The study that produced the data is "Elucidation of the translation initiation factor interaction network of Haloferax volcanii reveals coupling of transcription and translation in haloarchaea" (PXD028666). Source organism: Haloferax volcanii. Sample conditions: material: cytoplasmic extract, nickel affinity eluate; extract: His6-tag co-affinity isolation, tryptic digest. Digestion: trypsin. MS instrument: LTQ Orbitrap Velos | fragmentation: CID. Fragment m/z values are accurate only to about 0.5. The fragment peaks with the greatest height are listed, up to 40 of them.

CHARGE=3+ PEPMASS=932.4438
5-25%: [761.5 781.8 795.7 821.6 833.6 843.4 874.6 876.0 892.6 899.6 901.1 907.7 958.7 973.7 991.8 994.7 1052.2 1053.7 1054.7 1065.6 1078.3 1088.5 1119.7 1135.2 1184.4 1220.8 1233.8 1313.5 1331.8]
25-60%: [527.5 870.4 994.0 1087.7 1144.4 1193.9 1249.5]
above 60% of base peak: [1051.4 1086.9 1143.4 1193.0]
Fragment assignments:
- 1143.4: y20^2
- 1086.9: y19^2
- 1193.0: y21^2
- 1051.4: y18^2
- 527.5: y9^2
- 1249.5: y22^2
- 1053.7: y9
- 899.6: y24^3
- 1054.7: y9 isotope
- 781.8: y13^2
- 1119.7: b11
- 876.0: y23^3
- 907.7: y15^2
- 1331.8: y11
- 874.6: b24^3
- 795.7: y21^3
Suggested sequence: VAQIVLADATHDETYDGSYQGERTR (prob. 90%)
Modified residues: none | Theoretical neutral mass: 2794.3158 Da | Mass error: -2.2 ppm | Bonds covered: 13 of 24 | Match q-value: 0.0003 | Organism: Haloferax volcanii | Neutral mass: 2794.310 Da